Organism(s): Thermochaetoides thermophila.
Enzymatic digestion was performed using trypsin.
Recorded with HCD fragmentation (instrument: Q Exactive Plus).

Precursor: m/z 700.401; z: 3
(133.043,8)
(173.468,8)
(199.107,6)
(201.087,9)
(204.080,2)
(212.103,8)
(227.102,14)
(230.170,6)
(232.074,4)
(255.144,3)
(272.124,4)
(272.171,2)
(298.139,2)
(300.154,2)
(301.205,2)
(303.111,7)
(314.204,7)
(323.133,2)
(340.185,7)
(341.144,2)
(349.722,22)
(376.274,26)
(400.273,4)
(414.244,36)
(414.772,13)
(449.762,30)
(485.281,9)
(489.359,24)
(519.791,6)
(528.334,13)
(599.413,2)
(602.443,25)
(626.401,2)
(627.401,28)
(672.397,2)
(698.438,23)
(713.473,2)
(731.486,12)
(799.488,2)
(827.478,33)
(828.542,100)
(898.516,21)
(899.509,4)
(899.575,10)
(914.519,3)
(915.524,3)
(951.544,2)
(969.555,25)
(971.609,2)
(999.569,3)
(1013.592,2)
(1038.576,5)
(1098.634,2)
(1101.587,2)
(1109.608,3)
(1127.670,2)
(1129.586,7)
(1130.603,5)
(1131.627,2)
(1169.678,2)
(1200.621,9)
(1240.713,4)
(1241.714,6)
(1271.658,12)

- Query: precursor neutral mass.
  2098.181 Da. Working: subtract the proton mass 1.00728 from the m/z, then multiply by 3.

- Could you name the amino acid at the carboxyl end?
  Lysine (K).

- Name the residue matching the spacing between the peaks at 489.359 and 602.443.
  A residue mass of 113.084, that of leucine or isoleucine (L/I), matches the observed gap of 113.084.

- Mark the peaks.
  - 133.043: imm. C(cam)
- 199.107: internal PE-CO
- 201.087: internal AE
- 204.080: internal AC(cam)-CO
- 227.102: internal PE
- 230.170: whole tag
- 232.074: internal AC(cam)
- 272.124: internal AEA
- 298.139: internal APE
- 300.154: internal VAE
- 303.111: internal AAC(cam)
- 340.185: internal PEL
- 376.274: y1
- 400.273: b2
- 414.772: y5²⁺
- 489.359: y2
- 528.334: b3
- 602.443: y3
- 627.401: b4
- 698.438: b5
- 713.473: y4-H2O
- 731.486: y4
- 799.488: a6
- 827.478: b6
- 828.542: y5
- 898.516: b7
- 899.575: y6
- 951.544: b8-H2O
- 969.555: b8
- 1101.587: a9
- 1129.586: b9
- 1200.621: b10
- 1271.658: b11

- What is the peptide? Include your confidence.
  1) (tmt)-GLQVAEAAC(cam)AAPELLK(tmt) - 0.99

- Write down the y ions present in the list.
  y1, y2, y3, y4, y5 and y6.